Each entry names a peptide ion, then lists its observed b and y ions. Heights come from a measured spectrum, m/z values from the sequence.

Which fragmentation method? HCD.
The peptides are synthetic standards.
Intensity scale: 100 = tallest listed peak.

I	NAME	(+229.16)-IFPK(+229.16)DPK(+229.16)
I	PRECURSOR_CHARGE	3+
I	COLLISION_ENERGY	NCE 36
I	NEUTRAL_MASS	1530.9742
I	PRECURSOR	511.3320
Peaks
'343.254': 21 [b1]; '376.276': 6 [y1]; '472.820': 3 [b4^2]; '473.328': 100 [y2]; '490.323': 15 [b2]; '521.837': 26 [y5^2]; '530.334': 90 [b5^2]; '588.355': 5 [y3]
'595.371': 29 [y6^2]; '1042.666': 2 [y5]; '1059.660': 4 [b5]

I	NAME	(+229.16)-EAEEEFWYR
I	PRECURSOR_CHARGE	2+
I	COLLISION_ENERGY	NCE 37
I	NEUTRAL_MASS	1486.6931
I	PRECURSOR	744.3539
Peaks
'175.119': 65 [y1]; '338.182': 14 [y2]; '359.213': 34 [b1]; '430.250': 18 [b2]; '524.262': 10 [y3]; '559.292': 32 [b3]; '671.330': 34 [y4]; '688.335': 43 [b4]
'800.373': 20 [y5]; '817.378': 100 [b5]; '929.415': 17 [y6]; '964.446': 60 [b6]; '1058.458': 8 [y7]; '1129.495': 28 [y8]; '1150.525': 8 [b7]

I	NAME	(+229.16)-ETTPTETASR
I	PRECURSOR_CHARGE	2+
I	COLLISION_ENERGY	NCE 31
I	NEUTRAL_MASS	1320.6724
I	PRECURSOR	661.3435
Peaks
'175.119': 55 [y1]; '262.151': 4 [y2]; '333.188': 6 [y3]; '359.213': 70 [b1]; '434.236': 79 [y4]; '460.260': 36 [b2]; '561.308': 96 [b3]; '563.278': 5 [y5]
'759.409': 30 [b5]; '761.379': 85 [y7]; '862.427': 39 [y8]; '888.451': 100 [b6]; '963.474': 96 [y9]; '989.499': 32 [b7]; '1060.536': 37 [b8]; '1147.568': 40 [b9]

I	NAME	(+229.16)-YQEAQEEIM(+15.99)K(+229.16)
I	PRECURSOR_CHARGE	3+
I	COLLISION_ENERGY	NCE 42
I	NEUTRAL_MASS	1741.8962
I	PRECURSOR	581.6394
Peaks
'262.159': 4 [y2^2]; '318.701': 3 [y3^2]; '376.276': 75 [y1]; '521.292': 100 [b2]; '523.311': 48 [y2]; '636.395': 16 [y3]; '650.335': 61 [b3]; '721.372': 36 [b4]
'765.438': 9 [y4]; '849.430': 8 [b5]; '894.480': 6 [y5]; '978.473': 5 [b6]

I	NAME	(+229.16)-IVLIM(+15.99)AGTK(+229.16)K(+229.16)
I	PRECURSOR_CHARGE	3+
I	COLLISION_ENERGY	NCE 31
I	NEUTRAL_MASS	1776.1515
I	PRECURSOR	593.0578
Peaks
'343.254': 100 [b1]; '367.270': 28 [y2^2]; '376.276': 31 [y1]; '417.794': 10 [y3^2]; '442.323': 43 [b2]; '446.305': 28 [y4^2]; '481.824': 33 [y5^2]; '555.341': 15 [y6^2]
'555.407': 40 [b3]; '611.883': 25 [y7^2]; '668.425': 25 [y8^2]; '701.449': 13 [b9^2]; '717.960': 87 [y9^2]; '733.534': 6 [y2]; '815.526': 7 [b5]; '834.581': 4 [y3]
'886.563': 6 [b6]; '891.603': 13 [y4]; '943.585': 3 [b7]; '962.640': 9 [y5]; '1044.632': 1 [b8]; '1109.675': 4 [y6]; '1401.890': 3 [b9]

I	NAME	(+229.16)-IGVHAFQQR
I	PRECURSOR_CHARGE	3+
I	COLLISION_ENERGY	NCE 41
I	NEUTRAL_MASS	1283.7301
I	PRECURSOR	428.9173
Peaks
'175.119': 17 [y1]; '303.178': 6 [y2]; '318.705': 16 [b4^2]; '343.254': 19 [b1]; '354.224': 4 [b5^2]; '393.704': 2 [y6^2]; '400.276': 100 [b2]; '431.236': 10 [y3]
'499.344': 76 [b3]; '578.305': 23 [y4]; '636.403': 3 [b4]; '649.342': 30 [y5]; '786.401': 3 [y6]

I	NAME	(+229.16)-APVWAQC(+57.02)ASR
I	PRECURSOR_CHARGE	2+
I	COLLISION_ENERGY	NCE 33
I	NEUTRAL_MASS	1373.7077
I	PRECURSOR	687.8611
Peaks
'175.119': 20 [y1]; '262.151': 2 [y2]; '301.207': 96 [b1]; '333.188': 2 [y3]; '398.260': 4 [b2]; '493.219': 4 [y4]; '497.328': 14 [b3]; '537.761': 7 [y9^2]
'621.277': 6 [y5]; '683.408': 16 [b4]; '692.314': 13 [y6]; '754.445': 13 [b5]; '878.394': 18 [y7]; '882.503': 10 [b6]; '977.462': 5 [y8]; '1042.534': 5 [b7]
'1074.515': 100 [y9]; '1113.571': 3 [b8]

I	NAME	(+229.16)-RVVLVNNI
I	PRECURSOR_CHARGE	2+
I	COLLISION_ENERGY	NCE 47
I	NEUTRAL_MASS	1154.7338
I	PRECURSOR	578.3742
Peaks
'132.102': 19 [y1]; '246.145': 10 [y2]; '349.250': 100 [b4^2]; '360.188': 1 [y3]; '386.271': 74 [b1]; '398.784': 47 [b5^2]; '455.805': 61 [b6^2]; '485.340': 24 [b2]
'512.827': 4 [b7^2]; '584.408': 59 [b3]; '697.492': 64 [b4]; '796.561': 15 [b5]; '910.604': 19 [b6]; '1024.646': 3 [b7]

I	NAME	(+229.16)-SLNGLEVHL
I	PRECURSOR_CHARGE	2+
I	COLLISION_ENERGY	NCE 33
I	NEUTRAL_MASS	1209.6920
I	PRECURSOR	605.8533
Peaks
'269.161': 84 [y2]; '317.202': 3 [b1]; '368.229': 14 [y3]; '430.286': 4 [b2]; '497.272': 3 [y4]; '540.306': 33 [b8^2]; '544.329': 5 [b3]; '601.351': 19 [b4]
'714.435': 21 [b5]; '843.477': 100 [b6]; '894.504': 1 [y8]; '942.546': 79 [b7]

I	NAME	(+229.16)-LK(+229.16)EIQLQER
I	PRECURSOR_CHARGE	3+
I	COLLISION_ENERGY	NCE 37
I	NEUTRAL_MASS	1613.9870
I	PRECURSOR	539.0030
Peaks
'175.119': 57 [y1]; '304.162': 5 [y2]; '343.254': 11 [b1]; '350.760': 10 [b2^2]; '415.281': 58 [b3^2]; '432.220': 6 [y3]; '471.823': 42 [b4^2]; '535.852': 100 [b5^2]
'545.304': 12 [y4]; '592.394': 37 [b6^2]; '636.877': 25 [y8^2]; '656.424': 30 [b7^2]; '673.363': 16 [y5]; '720.945': 36 [b8^2]; '786.447': 18 [y6]; '829.555': 3 [b3]
'915.489': 11 [y7]; '942.639': 3 [b4]; '1070.697': 3 [b5]; '1183.781': 2 [b6]

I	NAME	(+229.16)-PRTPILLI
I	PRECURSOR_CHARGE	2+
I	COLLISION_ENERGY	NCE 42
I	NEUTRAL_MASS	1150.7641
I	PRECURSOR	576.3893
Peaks
'132.102': 16 [y1]; '245.186': 27 [y2]; '327.223': 5 [b1]; '341.216': 11 [b4^2]; '397.758': 100 [b5^2]; '454.300': 91 [b6^2]; '483.324': 6 [b2]; '510.842': 19 [b7^2]
'584.372': 5 [b3]; '794.509': 60 [b5]; '907.593': 51 [b6]; '1020.677': 5 [b7]

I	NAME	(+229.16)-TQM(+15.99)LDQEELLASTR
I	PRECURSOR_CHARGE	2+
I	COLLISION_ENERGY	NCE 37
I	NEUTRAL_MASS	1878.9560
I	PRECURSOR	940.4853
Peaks
'175.119': 53 [y1]; '276.167': 14 [y2]; '331.218': 67 [b1]; '363.199': 20 [y3]; '434.236': 26 [y4]; '459.276': 61 [b2]; '547.320': 18 [y5]; '606.312': 12 [b3]
'660.404': 44 [y6]; '719.396': 10 [b4]; '789.446': 34 [y7]; '834.423': 19 [b5]; '918.489': 15 [y8]; '962.481': 7 [b6]; '1046.548': 100 [y9]; '1091.524': 4 [b7]
'1161.575': 28 [y10]; '1220.567': 12 [b8]; '1274.659': 22 [y11]; '1333.651': 4 [b9]; '1446.735': 2 [b10]; '1517.772': 1 [b11]; '1705.852': 1 [b13]